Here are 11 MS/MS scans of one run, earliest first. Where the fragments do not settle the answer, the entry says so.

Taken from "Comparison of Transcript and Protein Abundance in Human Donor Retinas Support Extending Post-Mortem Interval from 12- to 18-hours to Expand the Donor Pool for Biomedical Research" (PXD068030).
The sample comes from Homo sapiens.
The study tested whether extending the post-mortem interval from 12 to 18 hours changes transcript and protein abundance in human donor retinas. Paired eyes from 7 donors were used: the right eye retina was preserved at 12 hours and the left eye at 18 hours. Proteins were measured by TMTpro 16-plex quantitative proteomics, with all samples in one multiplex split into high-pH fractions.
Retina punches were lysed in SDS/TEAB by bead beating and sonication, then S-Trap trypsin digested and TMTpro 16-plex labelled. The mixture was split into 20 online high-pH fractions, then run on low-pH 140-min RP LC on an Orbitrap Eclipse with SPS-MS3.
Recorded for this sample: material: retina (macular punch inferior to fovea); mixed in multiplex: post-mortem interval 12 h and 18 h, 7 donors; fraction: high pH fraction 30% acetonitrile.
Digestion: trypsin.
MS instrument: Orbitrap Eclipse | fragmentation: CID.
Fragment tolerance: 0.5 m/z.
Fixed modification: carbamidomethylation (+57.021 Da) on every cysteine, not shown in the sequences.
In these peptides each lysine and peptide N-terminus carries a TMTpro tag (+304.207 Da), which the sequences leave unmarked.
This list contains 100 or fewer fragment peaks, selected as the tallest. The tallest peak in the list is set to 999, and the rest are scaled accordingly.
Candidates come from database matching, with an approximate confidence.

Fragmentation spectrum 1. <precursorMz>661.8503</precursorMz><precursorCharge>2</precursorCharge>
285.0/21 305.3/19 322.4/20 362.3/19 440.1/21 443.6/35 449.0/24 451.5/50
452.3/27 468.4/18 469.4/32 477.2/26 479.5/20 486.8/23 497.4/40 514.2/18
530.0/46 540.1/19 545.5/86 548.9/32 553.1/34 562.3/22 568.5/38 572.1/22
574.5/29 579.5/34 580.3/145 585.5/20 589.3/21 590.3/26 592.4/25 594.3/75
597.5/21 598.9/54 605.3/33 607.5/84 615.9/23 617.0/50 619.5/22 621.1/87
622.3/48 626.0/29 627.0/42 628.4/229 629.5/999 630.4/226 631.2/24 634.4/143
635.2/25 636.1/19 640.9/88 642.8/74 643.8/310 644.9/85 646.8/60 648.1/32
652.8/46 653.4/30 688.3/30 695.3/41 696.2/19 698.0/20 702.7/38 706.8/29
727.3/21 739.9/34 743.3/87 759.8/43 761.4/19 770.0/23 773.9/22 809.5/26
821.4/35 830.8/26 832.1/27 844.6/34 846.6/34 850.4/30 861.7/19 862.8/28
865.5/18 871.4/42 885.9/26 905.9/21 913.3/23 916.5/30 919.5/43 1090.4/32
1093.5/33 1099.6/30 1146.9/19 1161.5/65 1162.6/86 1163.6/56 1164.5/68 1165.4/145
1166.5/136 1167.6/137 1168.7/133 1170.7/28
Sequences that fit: no confident match

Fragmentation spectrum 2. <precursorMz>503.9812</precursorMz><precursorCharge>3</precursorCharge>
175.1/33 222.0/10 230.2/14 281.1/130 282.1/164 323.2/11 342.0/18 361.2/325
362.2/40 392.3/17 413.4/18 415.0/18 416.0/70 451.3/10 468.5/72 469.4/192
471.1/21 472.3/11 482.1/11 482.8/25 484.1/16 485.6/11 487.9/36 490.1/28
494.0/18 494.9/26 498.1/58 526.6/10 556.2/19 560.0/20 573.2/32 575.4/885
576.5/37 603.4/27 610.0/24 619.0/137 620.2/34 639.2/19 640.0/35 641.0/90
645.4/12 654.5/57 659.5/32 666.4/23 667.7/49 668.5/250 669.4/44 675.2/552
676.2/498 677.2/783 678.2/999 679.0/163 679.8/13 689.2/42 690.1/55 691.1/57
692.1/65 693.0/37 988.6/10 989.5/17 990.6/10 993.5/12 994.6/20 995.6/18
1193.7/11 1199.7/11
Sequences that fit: none found

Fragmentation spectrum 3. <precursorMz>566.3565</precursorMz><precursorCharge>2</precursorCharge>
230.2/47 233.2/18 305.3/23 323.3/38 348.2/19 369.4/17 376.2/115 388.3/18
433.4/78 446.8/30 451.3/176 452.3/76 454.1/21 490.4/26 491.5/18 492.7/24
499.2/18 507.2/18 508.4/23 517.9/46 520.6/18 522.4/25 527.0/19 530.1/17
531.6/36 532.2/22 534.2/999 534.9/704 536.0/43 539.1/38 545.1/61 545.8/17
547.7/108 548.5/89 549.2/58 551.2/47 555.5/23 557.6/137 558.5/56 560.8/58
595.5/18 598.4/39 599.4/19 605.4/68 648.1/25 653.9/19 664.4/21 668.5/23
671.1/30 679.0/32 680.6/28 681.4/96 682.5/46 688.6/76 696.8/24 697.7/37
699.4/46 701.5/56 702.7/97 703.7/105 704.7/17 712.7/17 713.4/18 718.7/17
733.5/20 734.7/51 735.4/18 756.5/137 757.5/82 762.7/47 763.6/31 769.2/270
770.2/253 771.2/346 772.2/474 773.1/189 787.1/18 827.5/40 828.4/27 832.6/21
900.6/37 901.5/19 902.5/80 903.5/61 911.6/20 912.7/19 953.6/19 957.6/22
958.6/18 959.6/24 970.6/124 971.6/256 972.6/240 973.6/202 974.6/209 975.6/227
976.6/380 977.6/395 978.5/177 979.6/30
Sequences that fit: none found

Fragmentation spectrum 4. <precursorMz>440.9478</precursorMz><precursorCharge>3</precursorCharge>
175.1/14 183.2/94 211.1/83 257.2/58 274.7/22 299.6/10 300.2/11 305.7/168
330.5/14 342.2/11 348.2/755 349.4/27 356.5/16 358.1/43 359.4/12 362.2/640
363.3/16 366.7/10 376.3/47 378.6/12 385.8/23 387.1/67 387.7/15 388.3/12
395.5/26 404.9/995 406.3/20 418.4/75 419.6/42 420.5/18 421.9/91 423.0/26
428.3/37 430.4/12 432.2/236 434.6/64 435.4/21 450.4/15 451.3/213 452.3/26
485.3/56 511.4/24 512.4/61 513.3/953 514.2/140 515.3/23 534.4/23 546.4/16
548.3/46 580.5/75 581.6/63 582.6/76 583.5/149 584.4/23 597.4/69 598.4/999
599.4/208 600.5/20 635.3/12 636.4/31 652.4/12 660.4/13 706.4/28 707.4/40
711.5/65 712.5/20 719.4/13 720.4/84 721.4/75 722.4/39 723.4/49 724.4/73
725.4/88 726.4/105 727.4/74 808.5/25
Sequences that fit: no peptide assigned

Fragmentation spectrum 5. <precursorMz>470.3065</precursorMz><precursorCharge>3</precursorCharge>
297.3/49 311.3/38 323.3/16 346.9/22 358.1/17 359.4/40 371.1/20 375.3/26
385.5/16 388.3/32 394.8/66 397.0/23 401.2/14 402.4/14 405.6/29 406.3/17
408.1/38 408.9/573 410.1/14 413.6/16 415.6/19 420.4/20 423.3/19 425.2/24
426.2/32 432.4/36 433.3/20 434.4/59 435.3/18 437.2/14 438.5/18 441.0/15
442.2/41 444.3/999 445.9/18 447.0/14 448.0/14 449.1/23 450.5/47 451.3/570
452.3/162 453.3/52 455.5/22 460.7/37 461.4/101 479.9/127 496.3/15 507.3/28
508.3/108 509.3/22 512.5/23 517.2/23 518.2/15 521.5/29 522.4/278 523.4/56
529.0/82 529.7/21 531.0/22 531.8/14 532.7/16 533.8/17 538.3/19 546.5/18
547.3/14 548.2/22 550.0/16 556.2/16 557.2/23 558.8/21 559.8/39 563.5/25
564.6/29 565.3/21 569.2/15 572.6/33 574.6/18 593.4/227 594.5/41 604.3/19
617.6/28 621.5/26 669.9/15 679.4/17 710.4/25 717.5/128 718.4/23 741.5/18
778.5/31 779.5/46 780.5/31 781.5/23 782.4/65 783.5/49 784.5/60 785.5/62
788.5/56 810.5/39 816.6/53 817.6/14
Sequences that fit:
1. ALDLVAAK 95%
Calculated mass: 1407.8946 Da; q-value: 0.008; Organism: Homo sapiens; Residues whose order the peaks leave open: A1-L4
Ions assigned:
408.9 → b5++
444.3 → b6++
451.3 → y1+
452.3 → y1+ isotope
461.4 → a2+
479.9 → b7++
508.3 → y7-H2O++
522.4 → y2+
523.4 → y2+ isotope
593.4 → y3+
594.5 → y3+ isotope
717.5 → b4+
718.4 → b4+ isotope
816.6 → b5+
817.6 → b5+ isotope

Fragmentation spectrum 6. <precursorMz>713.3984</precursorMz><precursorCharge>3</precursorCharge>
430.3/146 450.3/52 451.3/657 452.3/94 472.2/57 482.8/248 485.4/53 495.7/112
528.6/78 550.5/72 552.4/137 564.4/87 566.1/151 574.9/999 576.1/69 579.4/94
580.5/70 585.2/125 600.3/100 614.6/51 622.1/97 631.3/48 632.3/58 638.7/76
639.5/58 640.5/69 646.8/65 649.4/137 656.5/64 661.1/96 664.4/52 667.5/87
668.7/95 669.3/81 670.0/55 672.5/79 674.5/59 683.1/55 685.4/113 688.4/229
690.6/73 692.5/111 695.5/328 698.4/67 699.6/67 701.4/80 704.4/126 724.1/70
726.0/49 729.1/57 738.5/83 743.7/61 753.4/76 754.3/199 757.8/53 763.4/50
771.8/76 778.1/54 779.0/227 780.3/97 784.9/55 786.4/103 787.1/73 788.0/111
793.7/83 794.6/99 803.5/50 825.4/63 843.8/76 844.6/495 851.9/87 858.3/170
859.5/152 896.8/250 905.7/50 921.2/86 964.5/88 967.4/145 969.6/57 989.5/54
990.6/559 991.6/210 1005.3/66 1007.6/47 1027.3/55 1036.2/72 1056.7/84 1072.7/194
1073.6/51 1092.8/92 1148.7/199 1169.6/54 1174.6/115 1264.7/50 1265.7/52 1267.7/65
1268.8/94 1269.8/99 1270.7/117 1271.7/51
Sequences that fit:
1. LLAEAGMPSPEWTK 90%
Calculated mass: 2137.1739 Da; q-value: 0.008; Organism: Homo sapiens; Residues whose order the peaks leave open: L1-E4, P8-S9, P10-E11
Ions assigned:
451.3 → y1+
452.3 → y1+ isotope
482.8 → y5++
495.7 → b7++
552.4 → y2+
574.9 → y7++
640.5 → y8++
668.7 → y9++
695.5 → y10-H2O++
704.4 → y10++
738.5 → y3+
844.6 → b13++
964.5 → y5+
990.6 → b7+
991.6 → b7+ isotope
1148.7 → y7+
1174.6 → b9+

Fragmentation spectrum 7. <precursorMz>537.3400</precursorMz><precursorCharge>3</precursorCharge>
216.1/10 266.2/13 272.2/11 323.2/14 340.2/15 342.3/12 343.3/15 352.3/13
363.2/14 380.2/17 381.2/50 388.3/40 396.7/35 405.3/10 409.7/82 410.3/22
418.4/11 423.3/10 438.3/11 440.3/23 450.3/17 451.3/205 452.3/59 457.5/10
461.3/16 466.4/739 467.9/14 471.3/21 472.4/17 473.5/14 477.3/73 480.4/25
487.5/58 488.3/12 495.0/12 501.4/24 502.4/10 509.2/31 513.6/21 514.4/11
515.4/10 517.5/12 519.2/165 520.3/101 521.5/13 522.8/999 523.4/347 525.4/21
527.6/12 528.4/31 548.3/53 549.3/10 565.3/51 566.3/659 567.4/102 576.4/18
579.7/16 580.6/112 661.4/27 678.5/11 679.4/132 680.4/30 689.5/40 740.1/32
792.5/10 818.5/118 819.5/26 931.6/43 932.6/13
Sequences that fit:
1. SLAIELLDK 95%
Calculated mass: 1608.9948 Da; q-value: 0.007; Organism: Homo sapiens; Residues whose order the peaks leave open: S1-I4
Ions assigned:
396.7 → y4++
409.7 → b5++
451.3 → y1+
466.4 → b6++
477.3 → a2+
522.8 → b7++
566.3 → y2+
567.4 → y2+ isotope
580.6 → b8++
661.4 → y3-H2O+
679.4 → y3+
680.4 → y3+ isotope
689.5 → b4+
818.5 → b5+
819.5 → b5+ isotope
931.6 → b6+
932.6 → b6+ isotope

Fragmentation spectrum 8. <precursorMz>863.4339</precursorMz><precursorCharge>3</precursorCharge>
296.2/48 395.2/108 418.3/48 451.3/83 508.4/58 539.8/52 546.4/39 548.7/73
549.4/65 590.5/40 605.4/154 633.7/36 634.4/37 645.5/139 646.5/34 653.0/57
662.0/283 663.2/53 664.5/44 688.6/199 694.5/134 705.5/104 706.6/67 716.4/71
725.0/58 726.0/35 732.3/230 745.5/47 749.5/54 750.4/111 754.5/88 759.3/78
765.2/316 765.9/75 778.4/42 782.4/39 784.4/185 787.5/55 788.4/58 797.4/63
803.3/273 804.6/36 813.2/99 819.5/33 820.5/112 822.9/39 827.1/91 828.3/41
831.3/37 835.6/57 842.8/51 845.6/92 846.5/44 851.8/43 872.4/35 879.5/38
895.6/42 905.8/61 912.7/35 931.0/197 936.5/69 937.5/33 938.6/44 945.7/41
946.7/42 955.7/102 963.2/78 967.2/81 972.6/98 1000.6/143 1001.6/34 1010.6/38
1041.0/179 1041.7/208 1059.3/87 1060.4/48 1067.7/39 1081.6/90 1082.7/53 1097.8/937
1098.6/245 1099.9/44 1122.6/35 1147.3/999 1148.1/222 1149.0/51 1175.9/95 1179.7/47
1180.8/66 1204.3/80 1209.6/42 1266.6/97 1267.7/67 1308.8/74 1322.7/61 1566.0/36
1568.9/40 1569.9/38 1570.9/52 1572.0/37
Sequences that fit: no peptide assigned

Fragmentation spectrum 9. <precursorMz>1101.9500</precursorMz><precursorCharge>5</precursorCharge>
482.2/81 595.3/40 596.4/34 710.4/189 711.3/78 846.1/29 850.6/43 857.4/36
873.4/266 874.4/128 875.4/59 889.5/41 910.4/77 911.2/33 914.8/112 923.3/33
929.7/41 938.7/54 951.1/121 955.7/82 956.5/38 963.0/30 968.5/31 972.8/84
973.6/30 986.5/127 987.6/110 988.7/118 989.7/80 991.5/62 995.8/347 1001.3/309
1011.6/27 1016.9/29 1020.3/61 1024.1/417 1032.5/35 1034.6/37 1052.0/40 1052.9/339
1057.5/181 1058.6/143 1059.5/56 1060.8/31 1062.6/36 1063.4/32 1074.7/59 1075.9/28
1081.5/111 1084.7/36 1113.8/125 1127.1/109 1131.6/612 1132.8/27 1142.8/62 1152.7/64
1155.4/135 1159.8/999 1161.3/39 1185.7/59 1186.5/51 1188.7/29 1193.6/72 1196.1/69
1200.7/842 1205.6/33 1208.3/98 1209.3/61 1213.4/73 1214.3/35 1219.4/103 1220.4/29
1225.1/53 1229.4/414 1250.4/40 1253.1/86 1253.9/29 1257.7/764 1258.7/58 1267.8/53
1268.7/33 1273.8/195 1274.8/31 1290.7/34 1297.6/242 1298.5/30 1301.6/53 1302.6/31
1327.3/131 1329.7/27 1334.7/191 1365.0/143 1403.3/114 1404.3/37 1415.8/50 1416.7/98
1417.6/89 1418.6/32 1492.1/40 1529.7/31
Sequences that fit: no peptide assigned

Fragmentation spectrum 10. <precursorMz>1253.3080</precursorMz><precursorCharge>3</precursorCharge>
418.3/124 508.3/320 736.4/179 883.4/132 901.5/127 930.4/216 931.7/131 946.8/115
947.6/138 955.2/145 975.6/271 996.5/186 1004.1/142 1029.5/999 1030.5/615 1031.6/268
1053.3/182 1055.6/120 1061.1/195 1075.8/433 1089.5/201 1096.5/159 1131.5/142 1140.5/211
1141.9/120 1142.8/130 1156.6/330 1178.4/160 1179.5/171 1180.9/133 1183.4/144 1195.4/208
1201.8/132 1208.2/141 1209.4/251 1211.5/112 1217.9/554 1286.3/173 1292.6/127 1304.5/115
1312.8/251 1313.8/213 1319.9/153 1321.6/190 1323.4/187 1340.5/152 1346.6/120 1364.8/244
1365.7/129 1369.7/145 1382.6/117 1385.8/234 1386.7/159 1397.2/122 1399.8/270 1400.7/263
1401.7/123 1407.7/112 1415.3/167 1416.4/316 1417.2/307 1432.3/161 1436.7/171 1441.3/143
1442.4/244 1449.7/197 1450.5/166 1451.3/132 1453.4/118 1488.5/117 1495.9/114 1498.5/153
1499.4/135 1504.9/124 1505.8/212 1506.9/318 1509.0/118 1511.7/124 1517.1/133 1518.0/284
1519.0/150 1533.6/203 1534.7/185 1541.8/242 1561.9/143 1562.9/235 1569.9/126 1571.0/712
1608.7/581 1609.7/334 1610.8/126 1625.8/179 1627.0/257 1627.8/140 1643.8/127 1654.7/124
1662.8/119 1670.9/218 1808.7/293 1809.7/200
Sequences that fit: unknown

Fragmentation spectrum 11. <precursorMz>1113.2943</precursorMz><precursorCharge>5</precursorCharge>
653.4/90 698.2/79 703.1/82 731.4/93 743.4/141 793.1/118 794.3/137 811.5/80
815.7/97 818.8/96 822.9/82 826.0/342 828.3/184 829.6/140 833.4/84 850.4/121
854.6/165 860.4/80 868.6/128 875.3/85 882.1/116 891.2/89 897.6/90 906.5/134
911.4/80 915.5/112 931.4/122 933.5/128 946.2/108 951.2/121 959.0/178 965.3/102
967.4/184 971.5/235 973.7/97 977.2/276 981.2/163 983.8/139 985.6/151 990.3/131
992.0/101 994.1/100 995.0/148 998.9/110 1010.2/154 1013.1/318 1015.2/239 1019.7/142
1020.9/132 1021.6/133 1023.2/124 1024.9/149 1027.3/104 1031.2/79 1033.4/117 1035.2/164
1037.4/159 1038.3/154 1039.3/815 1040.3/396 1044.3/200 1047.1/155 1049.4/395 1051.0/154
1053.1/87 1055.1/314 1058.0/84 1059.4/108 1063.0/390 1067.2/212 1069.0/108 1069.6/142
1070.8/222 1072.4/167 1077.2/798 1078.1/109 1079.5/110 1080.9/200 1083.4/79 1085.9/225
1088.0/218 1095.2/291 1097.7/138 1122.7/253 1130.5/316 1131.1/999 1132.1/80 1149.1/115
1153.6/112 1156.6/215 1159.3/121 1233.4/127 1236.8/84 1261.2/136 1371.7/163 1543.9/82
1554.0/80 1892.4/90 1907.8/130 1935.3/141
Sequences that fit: no confident match